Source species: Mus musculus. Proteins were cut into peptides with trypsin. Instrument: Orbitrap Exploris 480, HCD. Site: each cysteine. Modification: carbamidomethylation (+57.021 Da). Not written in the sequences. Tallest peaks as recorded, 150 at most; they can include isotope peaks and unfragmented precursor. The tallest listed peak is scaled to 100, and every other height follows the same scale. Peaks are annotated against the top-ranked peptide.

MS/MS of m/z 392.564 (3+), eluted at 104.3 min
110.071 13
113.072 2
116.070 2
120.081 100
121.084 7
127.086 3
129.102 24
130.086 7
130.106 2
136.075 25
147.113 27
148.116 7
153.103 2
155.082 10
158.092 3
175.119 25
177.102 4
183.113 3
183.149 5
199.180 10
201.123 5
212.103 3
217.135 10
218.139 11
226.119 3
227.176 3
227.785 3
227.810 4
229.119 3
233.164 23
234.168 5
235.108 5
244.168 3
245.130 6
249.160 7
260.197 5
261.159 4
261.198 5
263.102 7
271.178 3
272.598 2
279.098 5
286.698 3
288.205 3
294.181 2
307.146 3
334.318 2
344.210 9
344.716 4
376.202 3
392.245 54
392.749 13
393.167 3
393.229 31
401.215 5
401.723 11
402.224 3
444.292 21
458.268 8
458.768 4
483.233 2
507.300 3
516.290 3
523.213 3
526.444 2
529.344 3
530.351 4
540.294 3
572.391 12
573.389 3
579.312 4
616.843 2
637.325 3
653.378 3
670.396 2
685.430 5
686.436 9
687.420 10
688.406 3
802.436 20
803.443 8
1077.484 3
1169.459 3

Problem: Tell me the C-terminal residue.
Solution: R = arginine.

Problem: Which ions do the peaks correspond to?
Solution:
175.119 → y1
288.205 → y2
444.292 → y4
572.391 → y5
286.698 → y5²⁺
687.420 → y6
344.210 → y6²⁺
802.436 → y7
401.723 → y7²⁺
458.268 → y8²⁺
261.159 → b2
158.092 → y1-NH3
271.178 → y2-NH3
670.396 → y6-NH3
233.164 → a2
199.180 → int II-CO
201.123 → int ID-CO
227.176 → int II
229.119 → int ID
120.081 → imm. F
121.084 → imm. F isotope
234.168 → a2 isotope
402.224 → y7²⁺ isotope
458.768 → y8²⁺ isotope
573.389 → y5 isotope
803.443 → y7 isotope

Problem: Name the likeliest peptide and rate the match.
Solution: FIIDDKGVLR (0.99)

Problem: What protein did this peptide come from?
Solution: Peroxiredoxin-4 (Prdx4, O08807), residues 206 to 215.

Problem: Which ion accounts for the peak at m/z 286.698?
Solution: Ion y5²⁺ is the peak at m/z 286.698: the last 5 residues (KGVLR), charge 2+.